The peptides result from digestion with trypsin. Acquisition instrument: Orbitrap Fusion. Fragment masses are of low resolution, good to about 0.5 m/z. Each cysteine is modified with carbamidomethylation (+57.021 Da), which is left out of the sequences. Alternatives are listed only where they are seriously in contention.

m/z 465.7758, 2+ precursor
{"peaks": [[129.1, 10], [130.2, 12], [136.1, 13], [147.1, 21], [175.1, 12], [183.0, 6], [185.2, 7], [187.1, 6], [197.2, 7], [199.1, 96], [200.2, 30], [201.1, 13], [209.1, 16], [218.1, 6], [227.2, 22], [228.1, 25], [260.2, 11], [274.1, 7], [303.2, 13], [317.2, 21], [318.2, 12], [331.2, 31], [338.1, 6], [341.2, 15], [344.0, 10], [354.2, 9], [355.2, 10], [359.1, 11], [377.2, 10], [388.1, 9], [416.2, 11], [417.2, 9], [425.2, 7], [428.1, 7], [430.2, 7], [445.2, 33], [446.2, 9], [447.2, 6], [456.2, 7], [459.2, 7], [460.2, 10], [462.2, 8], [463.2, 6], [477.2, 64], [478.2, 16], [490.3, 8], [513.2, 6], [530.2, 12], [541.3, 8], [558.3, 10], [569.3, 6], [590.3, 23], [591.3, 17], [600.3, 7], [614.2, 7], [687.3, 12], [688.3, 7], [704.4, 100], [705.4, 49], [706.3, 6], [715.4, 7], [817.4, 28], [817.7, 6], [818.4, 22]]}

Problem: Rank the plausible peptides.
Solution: LLNICGIK (0.99)

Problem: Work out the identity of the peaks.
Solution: 129.1 (y1-H2O); 147.1 (y1); 199.1 (a2); 209.1 (b2-H2O); 227.2 (b2); 260.2 (y2); 317.2 (y3); 341.2 (b3); 459.2 (y4-H2O); 460.2 (y4-NH3); 477.2 (y4); 478.2 (y4 isotope); 590.3 (y5); 614.2 (b5); 687.3 (y6-NH3); 688.3 (y6-NH3 isotope); 704.4 (y6); 705.4 (y6 isotope); 817.4 (y7)

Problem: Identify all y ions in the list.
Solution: y1, y2, y3, y4, y5, y6 and y7.

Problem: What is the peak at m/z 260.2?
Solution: m/z 260.2 is due to y2, that is, the last 2 residues (IK), charge 1+.